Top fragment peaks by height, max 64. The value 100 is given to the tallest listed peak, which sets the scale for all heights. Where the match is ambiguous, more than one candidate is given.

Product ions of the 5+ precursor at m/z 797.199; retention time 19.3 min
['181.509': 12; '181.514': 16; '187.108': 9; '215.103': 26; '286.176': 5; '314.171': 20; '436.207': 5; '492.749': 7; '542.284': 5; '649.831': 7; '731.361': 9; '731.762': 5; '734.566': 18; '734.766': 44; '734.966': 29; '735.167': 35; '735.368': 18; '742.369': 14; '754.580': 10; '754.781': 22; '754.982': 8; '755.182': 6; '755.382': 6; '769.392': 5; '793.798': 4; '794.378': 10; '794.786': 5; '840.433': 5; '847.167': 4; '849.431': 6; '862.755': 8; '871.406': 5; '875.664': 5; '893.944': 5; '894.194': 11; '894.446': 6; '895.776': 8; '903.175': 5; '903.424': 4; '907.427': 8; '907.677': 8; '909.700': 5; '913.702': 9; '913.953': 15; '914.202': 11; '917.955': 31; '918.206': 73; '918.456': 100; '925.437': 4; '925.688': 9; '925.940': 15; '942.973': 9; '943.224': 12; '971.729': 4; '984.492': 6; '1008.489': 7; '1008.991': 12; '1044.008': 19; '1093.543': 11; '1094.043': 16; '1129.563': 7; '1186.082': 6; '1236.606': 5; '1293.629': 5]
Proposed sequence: VDVPSTWRDQIVNTNAVATETHPLKC(cam)AEVETQTGSK (prob. 0.90)
PTMs: carbamidomethylation on C26 | Elemental formula: C169H273N49O60S | Monoisotopic mass: 3980.9538 Da | Share of listed intensity explained: 35% | Bonds covered: 10 of 35 | Source protein: FAP133 (DIC5, H6UI23) | Protein positions: 18-53 | Measured neutral mass: 3980.959 Da | Order not shown by the fragments: V1-D2, P4-I11, N15-A16, T19-E28, V29-K36
Matched peaks: a(2) 187.108 | b(2) 215.103 | a(3) 286.176 | b(3) 314.171 | y(33)(5+) 734.566 | y(33)(5+) 13C 734.766 | y(33)(5+) 13C2 734.966 | y(33)(5+) 13C3 735.167 | precursor-NH3(5+) 793.798 | y(8) 849.431 | y(24)(3+) 862.755 | y(25)(3+) 895.776 | y(18)(2+) 1008.489 | y(18)(2+) 13C 1008.991 | y(19)(2+) 1044.008 | y(20)(2+) 1093.543 | y(20)(2+) 13C 1094.043 | y(22)(2+) 1186.082 | y(23)(2+) 1236.606 | y(24)(2+) 1293.629

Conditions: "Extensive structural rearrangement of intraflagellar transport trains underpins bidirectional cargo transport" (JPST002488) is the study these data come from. The sample comes from Chlamydomonas reinhardtii. The study determines the structure of retrograde intraflagellar transport trains in Chlamydomonas cilia using cryo-electron tomography and in situ cross-linking mass spectrometry. Cilia from a temperature-sensitive dynein-2 mutant, shifted to the restrictive temperature to enrich retrograde trains, were cross-linked with DSSO during deciliation. Size-exclusion fractions of the digest were analysed by LC-MS in two independent preparations. Recorded for this sample: strain: CC-4422 (dhc1b-3, mt+); genotype: dhc1b-3 temperature-sensitive dynein-2 heavy chain mutant; material: cilia; treatment: 34 °C for 10 hours, in situ DSSO cross-linking; medium: Tris-acetate-phosphate (TAP); extract: DSSO cross-linked peptides, size exclusion chromatography fraction; fraction: SEC A4. Peptides were generated by digestion with trypsin. The instrument used was Orbitrap Eclipse.